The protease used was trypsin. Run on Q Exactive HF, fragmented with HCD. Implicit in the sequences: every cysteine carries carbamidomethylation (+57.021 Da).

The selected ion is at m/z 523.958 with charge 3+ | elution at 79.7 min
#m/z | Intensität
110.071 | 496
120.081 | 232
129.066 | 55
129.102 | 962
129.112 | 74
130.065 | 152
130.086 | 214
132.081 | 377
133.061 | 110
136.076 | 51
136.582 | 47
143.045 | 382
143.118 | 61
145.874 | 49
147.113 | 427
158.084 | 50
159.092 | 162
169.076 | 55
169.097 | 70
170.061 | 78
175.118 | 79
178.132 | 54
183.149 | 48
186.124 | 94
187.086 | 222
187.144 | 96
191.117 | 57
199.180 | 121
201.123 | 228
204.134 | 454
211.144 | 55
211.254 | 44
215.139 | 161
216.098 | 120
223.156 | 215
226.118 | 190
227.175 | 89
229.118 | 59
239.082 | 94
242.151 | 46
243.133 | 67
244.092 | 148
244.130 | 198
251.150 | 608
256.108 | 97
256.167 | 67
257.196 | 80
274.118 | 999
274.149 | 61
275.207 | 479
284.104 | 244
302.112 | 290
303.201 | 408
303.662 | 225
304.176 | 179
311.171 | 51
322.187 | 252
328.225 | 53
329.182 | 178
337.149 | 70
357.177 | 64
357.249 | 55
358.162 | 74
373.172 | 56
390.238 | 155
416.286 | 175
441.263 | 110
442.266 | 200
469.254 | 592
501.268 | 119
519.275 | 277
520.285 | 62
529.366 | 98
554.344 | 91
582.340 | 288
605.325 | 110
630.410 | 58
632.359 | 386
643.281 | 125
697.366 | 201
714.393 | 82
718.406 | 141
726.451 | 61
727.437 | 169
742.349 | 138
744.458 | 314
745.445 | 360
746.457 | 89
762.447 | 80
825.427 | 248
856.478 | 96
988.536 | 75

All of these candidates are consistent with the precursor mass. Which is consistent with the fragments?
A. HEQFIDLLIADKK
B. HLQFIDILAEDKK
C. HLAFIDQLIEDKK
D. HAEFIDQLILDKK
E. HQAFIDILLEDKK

Choice C, HLAFIDQLIEDKK. Matches among the b and y ions: 3 for A, 5 for B, 13 for C, 3 for D and 7 for E.

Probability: 0.99
Fragment assignments: Imm-H 110.07, Imm-F 120.08, y1-18 129.10, y1-17 130.09, y1 147.11, a2 223.16, b2 251.15, y2-18 257.20, y2 275.21, b3-18 304.18, b3 322.19, int. IDQ 357.18, int. IED 358.16, int. EDK 373.17, y3 390.24, a4 441.26, b4 469.25, y4-18 501.27, y4 519.28, a5 554.34, b5 582.34, y5 632.36, b6 697.37, y6-18 727.44, y6 745.45, b7 825.43, y7-17 856.48, y8 988.54